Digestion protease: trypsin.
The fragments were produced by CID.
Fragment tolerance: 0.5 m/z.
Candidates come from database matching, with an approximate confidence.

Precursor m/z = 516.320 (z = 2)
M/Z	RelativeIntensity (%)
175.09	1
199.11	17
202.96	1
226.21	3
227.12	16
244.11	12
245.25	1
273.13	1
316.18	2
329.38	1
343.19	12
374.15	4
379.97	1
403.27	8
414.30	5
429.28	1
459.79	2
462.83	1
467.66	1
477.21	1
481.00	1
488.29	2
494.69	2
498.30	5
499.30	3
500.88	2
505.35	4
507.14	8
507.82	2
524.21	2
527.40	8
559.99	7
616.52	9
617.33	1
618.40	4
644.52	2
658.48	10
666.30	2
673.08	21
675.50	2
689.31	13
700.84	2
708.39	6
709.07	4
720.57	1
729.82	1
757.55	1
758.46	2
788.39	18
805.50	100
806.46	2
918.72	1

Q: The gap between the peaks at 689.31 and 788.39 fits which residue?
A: The separation is 99.08, consistent with valine (V) at residue mass 99.07.

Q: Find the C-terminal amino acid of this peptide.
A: K, lysine.

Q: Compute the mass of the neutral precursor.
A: 1030.625 Da, found by subtracting 1.00728 from the m/z and multiplying the difference by 2.

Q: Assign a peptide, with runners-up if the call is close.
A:
- LIFMIAVPK [99%]

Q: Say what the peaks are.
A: a2 (199.11); y2-18 (226.21); b2 (227.12); y2 (244.11); y3 (343.19); b3 (374.15); y7^2 (403.27); y4 (414.30); b4 (505.35); y5 (527.40); b5 (618.40); y6 (658.48); b6 (689.31); b7 (788.39); y7 (805.50); y7+i (806.46)

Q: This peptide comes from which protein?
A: PTS system mannose-specific EIIBCA component (manP, O31645), residues 598 to 606.

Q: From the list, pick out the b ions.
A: b2, b3, b4, b5, b6 and b7.

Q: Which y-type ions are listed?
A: y2, y3, y4, y5, y6 and y7.